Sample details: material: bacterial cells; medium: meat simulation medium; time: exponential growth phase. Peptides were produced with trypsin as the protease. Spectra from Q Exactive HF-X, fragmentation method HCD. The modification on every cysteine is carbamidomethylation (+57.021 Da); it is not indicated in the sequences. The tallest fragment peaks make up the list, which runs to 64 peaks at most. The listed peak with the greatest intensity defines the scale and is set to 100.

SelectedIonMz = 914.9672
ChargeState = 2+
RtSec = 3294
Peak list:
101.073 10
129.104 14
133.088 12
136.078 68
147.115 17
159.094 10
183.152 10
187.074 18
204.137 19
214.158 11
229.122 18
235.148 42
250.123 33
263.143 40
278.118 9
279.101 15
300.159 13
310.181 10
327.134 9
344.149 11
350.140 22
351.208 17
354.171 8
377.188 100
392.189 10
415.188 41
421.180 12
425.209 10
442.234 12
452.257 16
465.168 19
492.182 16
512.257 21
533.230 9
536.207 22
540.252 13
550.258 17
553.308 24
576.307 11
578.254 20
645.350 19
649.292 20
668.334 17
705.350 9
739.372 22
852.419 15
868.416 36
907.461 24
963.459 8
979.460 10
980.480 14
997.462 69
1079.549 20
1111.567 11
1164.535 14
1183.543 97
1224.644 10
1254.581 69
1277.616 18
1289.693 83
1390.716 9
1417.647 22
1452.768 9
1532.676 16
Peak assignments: 101.073 [Imm-Q]; 129.104 [y1-H2O]; 136.078 [Imm-Y]; 147.115 [y1]; 310.181 [y2]; 327.134 [b3-H2O]; 492.182 [b4]; 1111.567 [y9]; 1224.644 [y10]
Candidate peptides:
  DTQM(ox)LLQQETMALYK, probability 90%
Theoretical neutral mass: 1827.8747 Da | Precursor error: +24.7 ppm | Share of listed intensity explained: 11% | Cleavages seen: 5 of 14 | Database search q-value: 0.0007 | Residues the ladder does not order: D1-M4, Q7-L13